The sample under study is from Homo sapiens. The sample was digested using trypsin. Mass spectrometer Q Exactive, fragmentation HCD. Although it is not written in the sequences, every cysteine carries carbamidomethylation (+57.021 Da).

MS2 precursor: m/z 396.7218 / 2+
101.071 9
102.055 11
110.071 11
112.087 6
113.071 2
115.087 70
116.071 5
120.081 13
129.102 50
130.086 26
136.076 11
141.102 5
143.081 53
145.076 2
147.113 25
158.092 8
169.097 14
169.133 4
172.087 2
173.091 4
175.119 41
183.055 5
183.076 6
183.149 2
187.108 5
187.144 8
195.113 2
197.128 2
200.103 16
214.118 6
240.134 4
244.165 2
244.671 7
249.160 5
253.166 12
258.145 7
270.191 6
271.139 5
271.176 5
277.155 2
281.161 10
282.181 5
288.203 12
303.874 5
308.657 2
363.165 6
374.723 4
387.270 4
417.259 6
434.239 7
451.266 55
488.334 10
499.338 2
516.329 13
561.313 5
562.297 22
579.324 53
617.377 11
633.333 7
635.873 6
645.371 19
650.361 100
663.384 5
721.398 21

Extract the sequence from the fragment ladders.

For precursor m/z 396.7218 and charge 2+: neutral mass 791.429 Da.

y-ion series, C-terminus onward, starting at 19.018 (water plus a proton):
y1 175.119: +156.101 = R
y2 288.203: +113.084 = L/I
y3 451.266: +163.063 = Y
y4 579.324: +128.058 = Q
y5 650.361: +71.037 = A
y6 721.398: +71.037 = A
Delta (MH+ - last y): 71.04 = A

The b series goes from the N-terminus, and its starting value is a proton (1.007):
b2 143.081: +142.074 = maybe A + A
b3 214.118: +71.037 = A

The assignment is AAAQYLR, and calculation gives its mass as 791.429 Da. These steps cannot tell L from I.

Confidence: firm
Matched peaks: 650.361: y5; 115.087: a2; 451.266: y3; 143.081: b2; 579.324: y4; 175.119: y1; 562.297: y4-NH3; 721.398: y6; 200.103: internal-AQ; 288.203: y2; 136.076: imm(Y); 101.071: imm(Q); 158.092: y1-NH3; 434.239: y3-NH3; 633.333: y5-NH3; 214.118: b3; 112.087: imm(R-NH3); 363.165: internal-AQY; 270.191: y2-H2O; 561.313: y4-H2O; 271.176: y2-NH3; 249.160: internal-YL-CO; 271.139: internal-AAQ; 277.155: internal-YL